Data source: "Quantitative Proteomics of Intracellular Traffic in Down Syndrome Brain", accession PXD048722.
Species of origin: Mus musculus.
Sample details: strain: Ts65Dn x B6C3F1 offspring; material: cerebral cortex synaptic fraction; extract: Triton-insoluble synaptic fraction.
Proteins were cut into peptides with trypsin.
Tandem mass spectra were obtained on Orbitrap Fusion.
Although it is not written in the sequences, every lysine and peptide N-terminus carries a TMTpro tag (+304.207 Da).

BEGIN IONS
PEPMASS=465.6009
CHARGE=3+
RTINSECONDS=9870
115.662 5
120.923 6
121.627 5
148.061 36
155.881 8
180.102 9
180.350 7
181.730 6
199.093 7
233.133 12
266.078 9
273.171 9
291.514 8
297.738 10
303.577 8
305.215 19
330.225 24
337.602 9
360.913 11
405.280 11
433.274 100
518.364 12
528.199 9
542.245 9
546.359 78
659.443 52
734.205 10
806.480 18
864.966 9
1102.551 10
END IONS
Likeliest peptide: QLLM[Oxidation]LQSLE
Estimated confidence: 99%
Monoisotopic mass: 1393.7811 Da; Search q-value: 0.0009; Protein match: AP-2 complex subunit sigma (Ap2s1, P62743); Species: Mus musculus
Peak annotations: y1 (148.061); b1 (433.274); b2 (546.359); b3 (659.443); b4 (806.480); a1 (405.280); a2 (518.364); intact tag (305.215)